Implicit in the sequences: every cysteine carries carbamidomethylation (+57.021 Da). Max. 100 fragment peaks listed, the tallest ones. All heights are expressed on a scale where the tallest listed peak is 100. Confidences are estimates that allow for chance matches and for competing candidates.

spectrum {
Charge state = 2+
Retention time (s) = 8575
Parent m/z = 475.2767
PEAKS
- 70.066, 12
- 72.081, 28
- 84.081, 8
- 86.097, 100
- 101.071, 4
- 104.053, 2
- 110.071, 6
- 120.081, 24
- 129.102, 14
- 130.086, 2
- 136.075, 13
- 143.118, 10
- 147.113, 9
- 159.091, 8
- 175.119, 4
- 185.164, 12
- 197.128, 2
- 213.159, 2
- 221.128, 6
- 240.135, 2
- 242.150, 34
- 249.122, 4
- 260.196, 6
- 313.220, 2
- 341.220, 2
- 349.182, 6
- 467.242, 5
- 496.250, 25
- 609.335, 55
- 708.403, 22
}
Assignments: y1 +R 175.119 | y3 +SS 349.182 | y4 +F 496.250 | y5 +L 609.335 | y6 +V 708.403 | b3 +GAL 242.150 | b4 +V 341.220 | a2 101.071 | a4 313.220 | internal LV-CO 185.164 | internal LV 213.159 | immonium V 72.081 | immonium L/I 86.097 | immonium F 120.081
Possible sequences:
#1 GALVLFSSR | very high
Calculated monoisotopic mass: 948.5393 Da; Explained intensity: 75%; Bond coverage: 5 of 8; Order taken from the database: G1-L3

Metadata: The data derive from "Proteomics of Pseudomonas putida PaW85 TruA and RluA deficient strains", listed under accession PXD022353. The sample comes from Pseudomonas putida KT2440. Conditions of this sample: strain: PaW85 (KT2440 isogenic); material: whole cells; genotype: rluA deletion; medium: M9 glucose + casamino acids; time: mid-log phase. Digestion of the proteins employed trypsin. Instrument | LTQ Orbitrap XL.